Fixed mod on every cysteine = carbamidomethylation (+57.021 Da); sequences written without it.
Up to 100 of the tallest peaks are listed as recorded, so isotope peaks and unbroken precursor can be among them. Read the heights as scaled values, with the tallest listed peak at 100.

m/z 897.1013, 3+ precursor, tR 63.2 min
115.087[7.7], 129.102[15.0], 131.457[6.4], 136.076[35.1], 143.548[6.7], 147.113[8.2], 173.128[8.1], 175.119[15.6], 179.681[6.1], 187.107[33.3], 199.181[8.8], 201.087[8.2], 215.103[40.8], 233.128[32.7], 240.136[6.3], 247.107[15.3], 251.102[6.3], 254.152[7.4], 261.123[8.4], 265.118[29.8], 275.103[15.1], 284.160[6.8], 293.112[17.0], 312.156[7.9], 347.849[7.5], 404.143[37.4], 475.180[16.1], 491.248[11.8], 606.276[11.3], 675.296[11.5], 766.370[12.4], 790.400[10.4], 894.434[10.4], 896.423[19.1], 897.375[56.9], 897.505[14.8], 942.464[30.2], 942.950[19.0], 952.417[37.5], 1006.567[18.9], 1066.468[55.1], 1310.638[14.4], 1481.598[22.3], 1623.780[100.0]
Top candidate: EYEAISIPYPTDKYTQAIDSEQK
Estimated probability: 90%
Modified residues: none
Precursor mass error: +0.5 ppm
Bonds covered: 8 of 22
Species: Apis mellifera
Annotated peaks:
147.113 y1 +K
491.248 y4 +SEQ
790.400 y7 +AID
1310.638 y11
1623.780 y14 +PTD
942.464 y16(2+) +PY
293.112 b2 +EY
606.276 b5 +EAI
129.102 y1-H2O
275.103 b2-H2O
404.143 b3-H2O
475.180 b4-H2O
675.296 b6-H2O
265.118 a2
201.087 internal EA
233.128 internal PY-CO
261.123 internal PY
136.076 Y immonium

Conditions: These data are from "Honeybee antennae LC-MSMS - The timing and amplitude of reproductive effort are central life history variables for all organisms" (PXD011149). The analysed material came from Apis mellifera. The protein sample was treated with trypsin for digestion. Instrument = Q Exactive.